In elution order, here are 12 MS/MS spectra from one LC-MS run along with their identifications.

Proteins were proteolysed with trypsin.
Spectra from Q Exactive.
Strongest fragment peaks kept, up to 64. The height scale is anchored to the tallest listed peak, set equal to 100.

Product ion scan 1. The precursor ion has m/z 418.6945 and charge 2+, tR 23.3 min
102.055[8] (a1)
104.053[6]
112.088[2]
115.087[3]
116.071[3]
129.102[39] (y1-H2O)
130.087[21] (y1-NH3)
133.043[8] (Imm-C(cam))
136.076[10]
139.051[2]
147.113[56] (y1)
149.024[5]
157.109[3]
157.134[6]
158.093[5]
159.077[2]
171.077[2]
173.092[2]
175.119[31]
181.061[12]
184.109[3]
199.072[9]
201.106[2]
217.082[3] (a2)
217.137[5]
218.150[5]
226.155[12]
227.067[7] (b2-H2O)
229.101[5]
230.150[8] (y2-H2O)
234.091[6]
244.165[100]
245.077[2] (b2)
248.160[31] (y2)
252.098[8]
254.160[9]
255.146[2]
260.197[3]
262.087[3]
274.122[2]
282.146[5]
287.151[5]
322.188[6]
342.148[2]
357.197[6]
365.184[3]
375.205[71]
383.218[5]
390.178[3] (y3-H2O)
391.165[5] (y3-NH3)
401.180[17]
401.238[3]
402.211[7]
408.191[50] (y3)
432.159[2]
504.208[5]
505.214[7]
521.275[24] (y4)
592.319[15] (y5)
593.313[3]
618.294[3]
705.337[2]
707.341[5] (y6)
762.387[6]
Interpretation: EDALC[+57.0215]TK (prob. 99%)

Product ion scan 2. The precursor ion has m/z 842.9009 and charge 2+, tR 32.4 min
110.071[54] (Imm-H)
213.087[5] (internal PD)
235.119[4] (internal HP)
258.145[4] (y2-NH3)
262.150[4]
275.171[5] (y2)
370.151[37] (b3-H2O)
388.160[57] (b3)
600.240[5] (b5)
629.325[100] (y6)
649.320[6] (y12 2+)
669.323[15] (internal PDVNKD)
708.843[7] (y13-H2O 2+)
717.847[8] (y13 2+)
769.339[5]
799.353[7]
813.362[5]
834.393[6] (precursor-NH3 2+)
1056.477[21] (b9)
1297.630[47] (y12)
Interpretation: SYHPDVNKDPGAEQK (prob. 90%)

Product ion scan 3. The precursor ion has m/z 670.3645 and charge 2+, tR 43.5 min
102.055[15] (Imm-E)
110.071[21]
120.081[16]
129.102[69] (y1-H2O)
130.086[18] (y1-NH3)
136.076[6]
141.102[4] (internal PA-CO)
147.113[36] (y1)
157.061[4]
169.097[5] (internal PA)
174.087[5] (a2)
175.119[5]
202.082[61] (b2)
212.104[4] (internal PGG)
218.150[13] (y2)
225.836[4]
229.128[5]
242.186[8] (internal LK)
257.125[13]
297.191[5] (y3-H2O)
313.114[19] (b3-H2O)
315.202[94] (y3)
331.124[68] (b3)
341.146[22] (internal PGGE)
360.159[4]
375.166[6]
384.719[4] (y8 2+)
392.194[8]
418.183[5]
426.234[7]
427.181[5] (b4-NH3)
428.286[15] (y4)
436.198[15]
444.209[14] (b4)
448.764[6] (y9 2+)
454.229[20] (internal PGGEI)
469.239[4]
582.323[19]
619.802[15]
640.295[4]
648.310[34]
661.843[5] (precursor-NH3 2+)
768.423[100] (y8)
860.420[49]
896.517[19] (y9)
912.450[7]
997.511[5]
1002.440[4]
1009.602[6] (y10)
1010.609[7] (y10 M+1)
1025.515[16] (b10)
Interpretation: NSELKPGGEIPAK (prob. 99%)

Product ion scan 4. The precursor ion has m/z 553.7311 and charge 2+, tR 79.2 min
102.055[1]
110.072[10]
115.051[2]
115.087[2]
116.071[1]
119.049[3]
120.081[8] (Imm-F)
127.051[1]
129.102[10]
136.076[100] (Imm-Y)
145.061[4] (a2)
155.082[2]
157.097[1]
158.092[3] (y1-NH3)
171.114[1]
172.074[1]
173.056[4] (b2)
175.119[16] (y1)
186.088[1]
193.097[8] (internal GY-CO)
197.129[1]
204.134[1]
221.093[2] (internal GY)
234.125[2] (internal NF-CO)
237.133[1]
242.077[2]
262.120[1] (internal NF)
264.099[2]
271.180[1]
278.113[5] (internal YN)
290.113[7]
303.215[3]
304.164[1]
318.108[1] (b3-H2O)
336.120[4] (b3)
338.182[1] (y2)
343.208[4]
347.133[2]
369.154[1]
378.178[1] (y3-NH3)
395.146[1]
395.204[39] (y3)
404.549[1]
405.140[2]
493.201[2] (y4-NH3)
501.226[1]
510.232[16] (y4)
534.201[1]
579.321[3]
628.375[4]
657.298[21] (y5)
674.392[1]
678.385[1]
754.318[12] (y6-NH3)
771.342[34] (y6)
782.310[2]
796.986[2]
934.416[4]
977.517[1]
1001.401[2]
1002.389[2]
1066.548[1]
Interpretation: DGYNFDGYR (prob. 99%)

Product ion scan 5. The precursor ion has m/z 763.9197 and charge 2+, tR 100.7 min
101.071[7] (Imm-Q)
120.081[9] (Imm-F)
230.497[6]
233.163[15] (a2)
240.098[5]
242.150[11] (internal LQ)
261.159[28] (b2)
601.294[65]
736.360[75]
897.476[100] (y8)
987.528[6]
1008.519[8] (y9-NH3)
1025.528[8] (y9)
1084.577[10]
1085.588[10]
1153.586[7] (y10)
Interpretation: IFLQQPAPESQLR (prob. 90%)

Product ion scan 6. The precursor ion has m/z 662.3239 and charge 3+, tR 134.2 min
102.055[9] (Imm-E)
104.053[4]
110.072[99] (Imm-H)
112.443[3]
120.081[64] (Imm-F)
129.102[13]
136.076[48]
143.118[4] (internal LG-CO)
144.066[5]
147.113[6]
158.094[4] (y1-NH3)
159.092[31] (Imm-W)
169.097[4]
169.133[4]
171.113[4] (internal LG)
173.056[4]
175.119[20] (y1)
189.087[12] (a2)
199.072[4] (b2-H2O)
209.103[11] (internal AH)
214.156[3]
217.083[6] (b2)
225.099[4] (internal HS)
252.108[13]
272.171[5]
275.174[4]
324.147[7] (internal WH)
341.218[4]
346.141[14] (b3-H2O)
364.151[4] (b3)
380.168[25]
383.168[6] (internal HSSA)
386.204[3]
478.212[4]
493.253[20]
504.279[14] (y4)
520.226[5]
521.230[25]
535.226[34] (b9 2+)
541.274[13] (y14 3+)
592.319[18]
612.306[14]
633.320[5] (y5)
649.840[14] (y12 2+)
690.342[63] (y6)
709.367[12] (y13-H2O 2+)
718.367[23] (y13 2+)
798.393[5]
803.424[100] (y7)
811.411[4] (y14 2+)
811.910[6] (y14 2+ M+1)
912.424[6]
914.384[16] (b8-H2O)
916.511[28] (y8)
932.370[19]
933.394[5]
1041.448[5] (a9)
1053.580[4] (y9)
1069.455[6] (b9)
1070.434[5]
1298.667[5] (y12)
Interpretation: DTFWHSSAHILGESLER (prob. 99%)

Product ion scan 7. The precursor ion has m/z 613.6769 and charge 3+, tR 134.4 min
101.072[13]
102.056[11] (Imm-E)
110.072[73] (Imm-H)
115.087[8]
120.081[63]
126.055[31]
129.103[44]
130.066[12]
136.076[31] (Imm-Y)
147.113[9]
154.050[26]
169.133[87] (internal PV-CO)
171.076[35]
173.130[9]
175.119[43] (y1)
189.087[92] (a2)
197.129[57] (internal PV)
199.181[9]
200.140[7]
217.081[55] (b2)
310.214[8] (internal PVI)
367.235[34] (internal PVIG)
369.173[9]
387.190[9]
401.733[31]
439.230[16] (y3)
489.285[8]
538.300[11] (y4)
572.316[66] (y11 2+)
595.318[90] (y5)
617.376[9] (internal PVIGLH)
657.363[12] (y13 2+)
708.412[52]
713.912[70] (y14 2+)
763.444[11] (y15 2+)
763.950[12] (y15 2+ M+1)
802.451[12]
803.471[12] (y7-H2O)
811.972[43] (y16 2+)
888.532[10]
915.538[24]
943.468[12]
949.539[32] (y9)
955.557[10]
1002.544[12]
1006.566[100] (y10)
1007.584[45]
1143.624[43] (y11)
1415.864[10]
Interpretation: SEPVIGLHGGALLGVTYR (prob. 99%)

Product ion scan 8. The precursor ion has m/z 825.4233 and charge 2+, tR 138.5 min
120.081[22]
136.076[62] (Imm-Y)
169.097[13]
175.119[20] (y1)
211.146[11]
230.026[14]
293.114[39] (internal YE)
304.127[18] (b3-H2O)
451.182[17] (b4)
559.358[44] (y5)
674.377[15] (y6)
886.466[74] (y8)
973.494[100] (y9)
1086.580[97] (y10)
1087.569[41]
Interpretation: GTYEIISPDDIGLTR (prob. 99%)

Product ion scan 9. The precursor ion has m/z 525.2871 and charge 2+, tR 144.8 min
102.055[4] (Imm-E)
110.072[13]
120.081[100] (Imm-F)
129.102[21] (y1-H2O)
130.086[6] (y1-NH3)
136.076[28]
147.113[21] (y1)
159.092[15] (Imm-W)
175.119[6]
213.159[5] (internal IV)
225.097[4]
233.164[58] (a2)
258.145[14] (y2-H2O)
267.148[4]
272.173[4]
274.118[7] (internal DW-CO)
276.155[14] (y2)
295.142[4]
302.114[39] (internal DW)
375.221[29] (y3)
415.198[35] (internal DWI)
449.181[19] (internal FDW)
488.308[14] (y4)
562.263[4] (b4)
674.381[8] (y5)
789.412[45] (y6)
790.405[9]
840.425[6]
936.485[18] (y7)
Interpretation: LFDWIVEK (prob. 95%)

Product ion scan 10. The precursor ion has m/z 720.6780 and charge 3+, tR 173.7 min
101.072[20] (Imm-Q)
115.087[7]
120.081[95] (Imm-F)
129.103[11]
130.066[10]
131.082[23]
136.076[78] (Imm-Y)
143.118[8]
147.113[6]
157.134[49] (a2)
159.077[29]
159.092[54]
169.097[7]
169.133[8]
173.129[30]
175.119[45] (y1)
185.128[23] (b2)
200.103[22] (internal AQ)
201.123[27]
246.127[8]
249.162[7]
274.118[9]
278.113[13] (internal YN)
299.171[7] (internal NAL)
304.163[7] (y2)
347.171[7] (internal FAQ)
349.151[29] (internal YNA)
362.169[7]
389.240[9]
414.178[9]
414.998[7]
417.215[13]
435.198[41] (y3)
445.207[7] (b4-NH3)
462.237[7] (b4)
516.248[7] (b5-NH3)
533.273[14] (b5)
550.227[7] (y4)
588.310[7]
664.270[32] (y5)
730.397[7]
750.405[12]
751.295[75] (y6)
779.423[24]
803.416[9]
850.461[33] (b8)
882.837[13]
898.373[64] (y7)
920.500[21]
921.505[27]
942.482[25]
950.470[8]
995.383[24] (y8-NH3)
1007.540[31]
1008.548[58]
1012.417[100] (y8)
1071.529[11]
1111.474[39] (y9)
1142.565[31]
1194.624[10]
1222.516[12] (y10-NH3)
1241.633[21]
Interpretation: ALYNALGFAQVNFSNDMER (prob. 99%)

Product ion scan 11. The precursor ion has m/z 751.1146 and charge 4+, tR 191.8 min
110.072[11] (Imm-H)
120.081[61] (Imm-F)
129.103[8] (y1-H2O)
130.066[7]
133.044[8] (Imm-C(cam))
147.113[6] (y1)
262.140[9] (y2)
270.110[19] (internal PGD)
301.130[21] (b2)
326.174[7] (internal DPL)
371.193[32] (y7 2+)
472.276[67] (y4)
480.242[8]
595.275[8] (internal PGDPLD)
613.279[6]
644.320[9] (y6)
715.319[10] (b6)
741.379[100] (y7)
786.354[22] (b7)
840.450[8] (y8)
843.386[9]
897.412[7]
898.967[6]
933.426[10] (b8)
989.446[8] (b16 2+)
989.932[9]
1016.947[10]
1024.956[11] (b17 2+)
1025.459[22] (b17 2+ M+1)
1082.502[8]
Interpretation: YHTQGQAFC[+57.0215]LSVFDHWAIVPGDPLDK (prob. 90%)

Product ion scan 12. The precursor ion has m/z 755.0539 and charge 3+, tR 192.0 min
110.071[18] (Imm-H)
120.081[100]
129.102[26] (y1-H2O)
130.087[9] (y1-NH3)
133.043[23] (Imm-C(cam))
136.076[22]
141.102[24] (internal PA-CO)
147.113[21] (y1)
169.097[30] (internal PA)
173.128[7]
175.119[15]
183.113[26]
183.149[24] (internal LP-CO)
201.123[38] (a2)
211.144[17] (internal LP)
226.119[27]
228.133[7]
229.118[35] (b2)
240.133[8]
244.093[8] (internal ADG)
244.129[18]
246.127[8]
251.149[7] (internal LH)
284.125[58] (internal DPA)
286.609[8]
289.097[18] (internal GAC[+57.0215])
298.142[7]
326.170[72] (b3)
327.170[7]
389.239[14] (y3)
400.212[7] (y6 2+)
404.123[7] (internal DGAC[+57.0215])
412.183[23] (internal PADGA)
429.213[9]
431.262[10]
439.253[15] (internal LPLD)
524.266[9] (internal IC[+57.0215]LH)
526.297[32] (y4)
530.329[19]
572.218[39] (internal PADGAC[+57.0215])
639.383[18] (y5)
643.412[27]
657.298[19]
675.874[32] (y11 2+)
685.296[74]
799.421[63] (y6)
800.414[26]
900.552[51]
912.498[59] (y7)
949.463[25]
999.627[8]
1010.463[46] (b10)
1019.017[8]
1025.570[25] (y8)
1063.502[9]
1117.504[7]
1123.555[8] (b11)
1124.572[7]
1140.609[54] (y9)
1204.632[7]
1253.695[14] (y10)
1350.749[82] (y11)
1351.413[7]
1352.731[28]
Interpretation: LDPADGAC[+57.0215]LPLDIIC[+57.0215]LHLEK (prob. 99%)